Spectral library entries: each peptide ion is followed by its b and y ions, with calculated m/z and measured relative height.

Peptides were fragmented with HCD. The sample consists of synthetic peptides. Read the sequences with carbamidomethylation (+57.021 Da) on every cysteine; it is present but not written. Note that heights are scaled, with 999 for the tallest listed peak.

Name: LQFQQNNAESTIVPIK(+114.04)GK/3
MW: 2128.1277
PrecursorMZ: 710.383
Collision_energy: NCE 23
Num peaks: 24
204.134 30 y2
242.150 170 b2
328.708 130 y5++
378.242 60 y6++
389.218 40 b3
446.272 50 y3
517.277 40 b4
559.356 20 y4
645.336 50 b5
656.409 999 y5
755.477 490 y6
759.378 30 b6
806.936 20 y14++
868.561 110 y7
870.966 50 y15++
873.421 40 b7
944.500 140 y16++
969.609 60 y8
1056.641 90 y9
1073.501 50 b9
1160.533 10 b10
1185.684 30 y10
1261.581 40 b11
1374.665 20 b12

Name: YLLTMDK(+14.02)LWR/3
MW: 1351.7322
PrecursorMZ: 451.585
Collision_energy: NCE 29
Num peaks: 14
175.119 30 y1
277.155 70 b2
308.700 40 y4++
361.198 10 y2
366.214 20 y5++
431.734 80 y6++
474.282 20 y3
482.258 320 y7++
538.800 999 y8++
595.342 330 y9++
616.393 60 y4
731.420 40 y5
862.460 60 y6
963.508 60 y7

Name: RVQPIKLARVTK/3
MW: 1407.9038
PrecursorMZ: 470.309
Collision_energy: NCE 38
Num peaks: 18
147.113 140 y1
192.621 80 b3++
248.160 30 y2
256.177 130 b2
384.235 999 b3
408.277 20 y7++
418.279 30 b7++
481.288 50 b4
503.330 30 y4
531.848 20 b9++
574.367 200 y5
594.372 170 b5
631.906 20 b11++
687.451 529 y6
722.467 70 b6
815.546 400 y7
928.630 30 y8
1025.683 30 y9

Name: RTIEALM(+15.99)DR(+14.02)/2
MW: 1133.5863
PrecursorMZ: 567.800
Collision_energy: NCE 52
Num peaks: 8
189.135 999 y1
258.156 110 b2
304.162 130 y2
371.240 80 b3
439.226 40 y7++
500.283 390 b4
571.320 350 b5
684.404 60 b6

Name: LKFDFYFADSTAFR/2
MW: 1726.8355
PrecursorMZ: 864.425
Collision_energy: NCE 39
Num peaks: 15
175.119 420 y1
242.186 250 b2
322.187 70 y2
389.255 190 b3
393.224 90 y3
494.272 60 y4
504.282 50 b4
581.304 999 y5
696.331 150 y6
767.368 310 y7
914.437 460 y8
1077.500 420 y9
1224.568 410 y10
1339.595 270 y11
1486.664 300 y12

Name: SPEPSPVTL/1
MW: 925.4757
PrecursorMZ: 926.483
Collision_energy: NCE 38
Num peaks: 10
132.102 30 y1
185.092 999 b2
233.150 659 y2
314.135 639 b3
332.218 60 y3
411.187 220 b4
429.271 629 y4
498.219 140 b5
516.303 100 y5
613.356 170 y6

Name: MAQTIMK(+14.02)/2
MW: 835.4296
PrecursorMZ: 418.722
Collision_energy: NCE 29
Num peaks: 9
161.128 160 y1
203.085 170 b2
292.169 250 y2
331.143 40 b3
405.253 100 y3
432.191 10 b4
506.301 430 y4
634.359 649 y5
705.396 999 y6

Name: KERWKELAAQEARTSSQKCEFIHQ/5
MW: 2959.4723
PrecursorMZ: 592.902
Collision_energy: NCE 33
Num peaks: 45
147.076 999 y1
284.135 755 y2
300.666 12 b4++
364.714 198 b5++
371.545 12 b9+++
397.219 139 y3
414.246 46 b3
417.184 163 y6++
429.235 256 b6++
457.246 12 b11+++
481.232 81 y7++
485.777 349 b7++
521.296 302 b8++
531.260 198 y13+++
532.958 23 b13+++
544.288 198 y4
556.814 232 b9++
566.641 12 b14+++
588.777 23 y9++
595.652 81 b15+++
600.325 151 b4
616.960 46 y15+++
620.844 105 b10++
624.662 198 b16+++
640.639 151 y16+++
664.318 186 y17+++
667.348 174 b17+++
673.330 267 y5
682.817 23 y11++
685.365 151 b11++
702.013 81 y18+++
710.047 70 b18+++
728.420 81 b5
796.386 35 y13++
806.405 46 b20+++
833.361 244 y6
849.752 23 y21+++
855.427 58 b21+++
857.463 58 b6
860.907 35 y14++
936.490 46 b16++
960.455 46 y16++
961.456 58 y7
995.974 23 y17++
1000.519 81 b17++

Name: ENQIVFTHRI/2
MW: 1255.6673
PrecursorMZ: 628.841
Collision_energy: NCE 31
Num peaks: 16
244.093 120 b2
288.203 90 y2
372.151 420 b3
386.727 30 y6++
425.262 120 y3
443.269 30 y7++
485.235 150 b4
507.298 40 y8++
526.310 280 y4
563.294 60 b9++
564.320 50 y9++
584.304 40 b5
673.378 749 y5
772.446 999 y6
885.531 380 y7
1013.589 140 y8

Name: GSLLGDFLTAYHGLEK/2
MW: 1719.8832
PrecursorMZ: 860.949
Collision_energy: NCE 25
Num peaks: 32
147.113 131 y1
258.145 442 b3
276.155 98 y2
371.229 295 b4
428.250 49 b5
446.261 279 y4
543.277 180 b6
583.320 344 y5
589.814 33 y10++
647.327 98 y11++
675.838 377 y12++
690.346 246 b7
723.375 49 b14++
732.380 802 y13++
746.383 426 y6
788.922 328 y14++
803.430 229 b8
817.420 459 y7
832.438 98 y15++
904.477 115 b9
918.468 999 y8
975.515 49 b10
1031.552 622 y9
1138.578 49 b11
1178.620 491 y10
1275.637 180 b12
1293.647 295 y11
1332.658 49 b13
1350.669 966 y12
1445.742 115 b14
1463.753 115 y13
1574.785 33 b15